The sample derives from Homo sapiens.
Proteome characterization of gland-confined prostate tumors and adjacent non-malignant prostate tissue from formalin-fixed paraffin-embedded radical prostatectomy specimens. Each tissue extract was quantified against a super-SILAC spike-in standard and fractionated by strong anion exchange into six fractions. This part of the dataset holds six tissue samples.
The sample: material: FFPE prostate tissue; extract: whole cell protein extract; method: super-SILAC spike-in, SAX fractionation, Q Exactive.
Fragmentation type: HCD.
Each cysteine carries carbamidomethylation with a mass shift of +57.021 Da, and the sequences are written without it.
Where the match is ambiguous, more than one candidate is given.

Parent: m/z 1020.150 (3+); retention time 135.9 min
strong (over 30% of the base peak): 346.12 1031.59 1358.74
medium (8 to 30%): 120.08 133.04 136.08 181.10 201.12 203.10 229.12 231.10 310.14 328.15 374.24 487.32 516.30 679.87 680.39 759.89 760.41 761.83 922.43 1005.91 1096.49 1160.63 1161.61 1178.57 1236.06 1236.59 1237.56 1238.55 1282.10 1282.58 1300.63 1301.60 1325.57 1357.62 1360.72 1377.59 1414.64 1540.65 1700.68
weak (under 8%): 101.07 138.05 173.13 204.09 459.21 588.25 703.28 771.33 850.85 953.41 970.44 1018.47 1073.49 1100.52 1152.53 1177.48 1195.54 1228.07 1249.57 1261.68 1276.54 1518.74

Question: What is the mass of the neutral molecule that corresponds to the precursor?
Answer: Take the m/z, subtract 1.00728, multiply what remains by 3, and you get 3057.428 Da.

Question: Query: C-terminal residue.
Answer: K, lysine.

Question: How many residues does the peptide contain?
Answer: The peptide has 26 residues.

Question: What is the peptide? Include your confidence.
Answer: TEDLEDGTCRVTYCPTEPGNYIINIK (confidence 99%)

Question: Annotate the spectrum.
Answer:
m/z 133.04: Imm-C(cam)
m/z 136.08: Imm-Y
m/z 173.13: internal VT-CO
m/z 201.12: internal VT
m/z 203.10: a2
m/z 229.12: internal DL
m/z 231.10: b2
m/z 310.14: internal PTE-H2O
m/z 328.15: internal PTE
m/z 346.12: b3
m/z 374.24: y3
m/z 459.21: b4
m/z 487.32: y4
m/z 516.30: y9²⁺
m/z 588.25: b5
m/z 679.87: y12²⁺
m/z 703.28: b6
m/z 759.89: y13²⁺
m/z 761.83: b13-H2O²⁺
m/z 850.85: b14²⁺
m/z 1005.91: b17-NH3²⁺
m/z 1031.59: y9
m/z 1160.63: y10
m/z 1177.48: b10
m/z 1178.57: y20²⁺
m/z 1261.68: y11
m/z 1276.54: b11
m/z 1358.74: y12
m/z 1377.59: b12
m/z 1414.64: y24²⁺
m/z 1518.74: y13
m/z 1540.65: b13
m/z 1700.68: b14

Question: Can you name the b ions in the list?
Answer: b2, b3, b4, b5, b6, b10, b11, b12, b13 and b14.

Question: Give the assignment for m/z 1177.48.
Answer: The signal at m/z 1177.48 corresponds to b10, namely the first 10 residues (TEDLEDGTCR), charge 1+.

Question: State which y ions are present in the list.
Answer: y3, y4, y9, y10, y11, y12, y13, y20 and y24.

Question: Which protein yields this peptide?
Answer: Filamin-A (FLNA, P21333), residues 2094 to 2119.